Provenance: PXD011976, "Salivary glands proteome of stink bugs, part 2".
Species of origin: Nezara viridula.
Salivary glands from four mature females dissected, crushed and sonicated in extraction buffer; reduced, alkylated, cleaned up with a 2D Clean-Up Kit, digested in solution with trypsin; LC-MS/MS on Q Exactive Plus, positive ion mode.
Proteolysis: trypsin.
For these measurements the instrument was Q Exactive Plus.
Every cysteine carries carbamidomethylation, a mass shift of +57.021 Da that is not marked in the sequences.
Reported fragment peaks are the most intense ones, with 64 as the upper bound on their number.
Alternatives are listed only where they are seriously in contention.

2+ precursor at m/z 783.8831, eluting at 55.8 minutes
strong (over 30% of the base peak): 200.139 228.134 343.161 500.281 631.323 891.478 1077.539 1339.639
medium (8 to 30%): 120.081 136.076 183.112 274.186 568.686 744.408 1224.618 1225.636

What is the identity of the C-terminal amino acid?
That is arginine (R).

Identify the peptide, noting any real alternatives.
1. NIDFGEFLMPEVR (0.99)

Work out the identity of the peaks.
200.139 a2 | 500.281 y4 | 1339.639 y11 | 1077.539 y9 | 228.134 b2 | 891.478 y7 | 631.323 y5 | 343.161 b3 | 1224.618 y10 | 744.408 y6 | 274.186 y2 | 120.081 immonium F

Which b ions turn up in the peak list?
b2 and b3.